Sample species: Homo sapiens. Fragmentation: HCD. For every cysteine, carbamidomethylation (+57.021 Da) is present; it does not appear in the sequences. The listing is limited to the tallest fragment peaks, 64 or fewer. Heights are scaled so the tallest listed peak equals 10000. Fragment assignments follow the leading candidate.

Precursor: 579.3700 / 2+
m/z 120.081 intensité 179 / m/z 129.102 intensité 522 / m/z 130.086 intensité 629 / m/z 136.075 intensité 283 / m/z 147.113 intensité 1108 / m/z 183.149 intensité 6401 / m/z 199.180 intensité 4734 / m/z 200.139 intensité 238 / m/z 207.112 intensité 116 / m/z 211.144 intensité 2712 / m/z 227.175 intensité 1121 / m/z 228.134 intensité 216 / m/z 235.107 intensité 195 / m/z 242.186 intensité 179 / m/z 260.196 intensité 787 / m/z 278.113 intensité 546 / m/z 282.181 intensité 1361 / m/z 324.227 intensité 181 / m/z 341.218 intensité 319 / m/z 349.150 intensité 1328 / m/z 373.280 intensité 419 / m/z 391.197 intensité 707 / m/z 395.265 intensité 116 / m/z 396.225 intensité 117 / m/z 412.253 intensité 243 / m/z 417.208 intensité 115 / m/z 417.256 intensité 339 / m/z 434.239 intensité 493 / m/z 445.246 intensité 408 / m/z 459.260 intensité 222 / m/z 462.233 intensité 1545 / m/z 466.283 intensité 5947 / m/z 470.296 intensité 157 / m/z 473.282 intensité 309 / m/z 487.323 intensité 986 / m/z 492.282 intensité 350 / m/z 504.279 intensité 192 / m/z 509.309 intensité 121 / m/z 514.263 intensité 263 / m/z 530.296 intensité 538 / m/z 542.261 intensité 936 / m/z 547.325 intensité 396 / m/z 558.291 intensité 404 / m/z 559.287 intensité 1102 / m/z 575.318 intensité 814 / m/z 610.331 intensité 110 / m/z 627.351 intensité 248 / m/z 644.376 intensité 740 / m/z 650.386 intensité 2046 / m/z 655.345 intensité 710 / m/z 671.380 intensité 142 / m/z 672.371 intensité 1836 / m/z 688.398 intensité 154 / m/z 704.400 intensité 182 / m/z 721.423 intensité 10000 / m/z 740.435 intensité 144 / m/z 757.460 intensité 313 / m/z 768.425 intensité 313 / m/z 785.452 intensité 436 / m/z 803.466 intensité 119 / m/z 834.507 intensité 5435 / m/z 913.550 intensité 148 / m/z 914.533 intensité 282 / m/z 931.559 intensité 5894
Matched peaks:
- 147.113: y1
- 260.196: y2
- 373.280: y3
- 487.323: y4
- 650.386: y5
- 721.423: y6
- 834.507: y7
- 931.559: y8
- 466.283: y8^2
- 227.175: b2
- 324.227: b3
- 785.452: b7
- 129.102: y1-18
- 130.086: y1-17
- 242.186: y2-18
- 470.296: y4-17
- 704.400: y6-17
- 914.533: y8-17
- 768.425: b7-17
- 199.180: a2
- 757.460: a7
- 183.149: internal LP-28
- 200.139: internal NL-28
- 207.112: internal AY-28
- 211.144: internal LP
- 228.134: internal NL
- 235.107: internal AY
- 278.113: internal YN
- 282.181: internal PLA
- 341.218: internal NLL
- 349.150: internal AYN
- 391.197: internal YNL
- 395.265: internal LPLA
- 445.246: internal PLAY
- 462.233: internal LAYN
- 504.279: internal YNLL
- 559.287: internal PLAYN
- 672.371: internal PLAYNL
- 136.075: imm(Y)
Call: LLPLAYNLLK 0.99
Mods: none | Error: +3.0 ppm | Intensity explained: 88% | Precursor neutral mass: 1156.725 Da